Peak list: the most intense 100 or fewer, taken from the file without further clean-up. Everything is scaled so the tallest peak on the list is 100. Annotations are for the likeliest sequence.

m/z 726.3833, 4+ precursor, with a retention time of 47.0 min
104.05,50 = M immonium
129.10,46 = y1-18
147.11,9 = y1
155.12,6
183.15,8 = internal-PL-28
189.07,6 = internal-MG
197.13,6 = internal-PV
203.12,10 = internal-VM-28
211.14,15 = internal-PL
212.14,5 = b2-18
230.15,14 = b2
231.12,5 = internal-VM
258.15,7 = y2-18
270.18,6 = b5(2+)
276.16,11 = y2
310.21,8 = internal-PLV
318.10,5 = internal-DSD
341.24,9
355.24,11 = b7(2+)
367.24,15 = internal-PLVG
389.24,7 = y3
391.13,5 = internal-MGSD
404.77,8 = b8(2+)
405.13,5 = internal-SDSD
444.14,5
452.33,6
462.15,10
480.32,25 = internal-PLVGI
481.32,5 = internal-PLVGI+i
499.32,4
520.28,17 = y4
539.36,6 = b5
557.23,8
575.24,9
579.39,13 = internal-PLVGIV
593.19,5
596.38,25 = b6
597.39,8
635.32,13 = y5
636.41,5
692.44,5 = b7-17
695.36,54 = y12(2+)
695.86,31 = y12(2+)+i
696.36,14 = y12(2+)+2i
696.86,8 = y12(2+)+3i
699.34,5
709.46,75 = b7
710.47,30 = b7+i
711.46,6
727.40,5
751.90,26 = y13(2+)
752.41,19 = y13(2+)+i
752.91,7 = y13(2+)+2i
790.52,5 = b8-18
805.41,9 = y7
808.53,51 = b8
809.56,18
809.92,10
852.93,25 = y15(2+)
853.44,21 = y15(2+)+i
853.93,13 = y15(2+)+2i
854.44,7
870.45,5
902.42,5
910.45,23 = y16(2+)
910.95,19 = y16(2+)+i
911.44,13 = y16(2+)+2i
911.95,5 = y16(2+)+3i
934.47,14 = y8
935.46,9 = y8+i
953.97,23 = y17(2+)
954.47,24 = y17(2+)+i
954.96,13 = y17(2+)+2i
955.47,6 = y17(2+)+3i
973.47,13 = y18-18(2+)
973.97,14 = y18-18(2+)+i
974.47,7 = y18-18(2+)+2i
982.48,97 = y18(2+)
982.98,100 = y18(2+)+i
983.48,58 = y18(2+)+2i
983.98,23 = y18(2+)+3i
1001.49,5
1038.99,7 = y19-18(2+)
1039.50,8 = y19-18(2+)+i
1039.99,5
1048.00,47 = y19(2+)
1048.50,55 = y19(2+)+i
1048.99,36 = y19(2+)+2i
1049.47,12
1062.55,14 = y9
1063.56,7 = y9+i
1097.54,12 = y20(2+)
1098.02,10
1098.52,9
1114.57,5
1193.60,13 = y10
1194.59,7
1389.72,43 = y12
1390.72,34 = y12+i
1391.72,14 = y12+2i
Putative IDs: {"TKPLVGIVMGSDSDLPVMKEAVDMLEK": "99%"}
Mods: none
Monoisotopic mass: 2901.4901 Da
Explained intensity: 89%
Backbone bonds with an ion: 20 of 26
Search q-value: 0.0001
Protein match: N5-carboxyaminoimidazole ribonucleotide mutase (purE, A0A1M6IVV6)
Observed mass: 2901.504 Da
Residues the ladder does not order: T1-K2, P3-V5, S13-D14, P16-V17, A21-V22

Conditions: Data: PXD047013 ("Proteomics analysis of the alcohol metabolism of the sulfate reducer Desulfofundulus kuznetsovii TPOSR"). This one is from Desulfofundulus sp. TPOSR. The proteins were cleaved with trypsin. Fragment spectra were generated by HCD and measured on Orbitrap Exploris 480.